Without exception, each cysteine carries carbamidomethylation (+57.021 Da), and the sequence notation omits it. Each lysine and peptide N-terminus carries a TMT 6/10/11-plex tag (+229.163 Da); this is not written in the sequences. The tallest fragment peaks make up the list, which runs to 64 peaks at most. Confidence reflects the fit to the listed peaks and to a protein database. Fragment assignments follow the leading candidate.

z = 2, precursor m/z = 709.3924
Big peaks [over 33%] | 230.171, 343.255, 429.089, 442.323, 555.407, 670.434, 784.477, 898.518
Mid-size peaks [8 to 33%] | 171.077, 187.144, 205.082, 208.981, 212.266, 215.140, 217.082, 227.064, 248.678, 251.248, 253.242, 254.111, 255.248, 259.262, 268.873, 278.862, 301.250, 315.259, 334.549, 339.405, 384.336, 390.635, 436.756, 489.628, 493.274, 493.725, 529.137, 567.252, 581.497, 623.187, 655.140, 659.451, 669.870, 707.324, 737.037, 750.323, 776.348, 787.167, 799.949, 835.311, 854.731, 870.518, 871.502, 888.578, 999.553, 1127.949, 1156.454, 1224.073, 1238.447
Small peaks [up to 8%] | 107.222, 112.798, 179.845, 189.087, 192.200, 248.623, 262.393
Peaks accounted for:
- 205.082: y_2
- 343.255: b_1
- 442.323: b_2
- 555.407: b_3
- 670.434: b_4
- 784.477: b_5
- 898.518: b_6
- 315.259: a_1
- 230.171: tag ion
Hits: {"IVLDNNTLTDA": "99%"}
Calculated monoisotopic mass: 1416.7663 Da | Precursor error: +2.8 ppm | Matched intensity: 38% | Backbone bonds with an ion: 7 of 10 | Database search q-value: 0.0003 | Protein: Anamorsin (CIAPIN1, A0A3Q2G0S1) | Taxon: Cyprinodon variegatus | Neutral mass: 1416.770 Da | Order not shown by the fragments: T7-T9, D10-A11

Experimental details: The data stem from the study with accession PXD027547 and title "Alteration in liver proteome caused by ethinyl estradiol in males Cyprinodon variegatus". Taxonomy: Cyprinodon variegatus. Enzymatic digestion was performed using trypsin. Source instrument: LTQ Orbitrap Elite.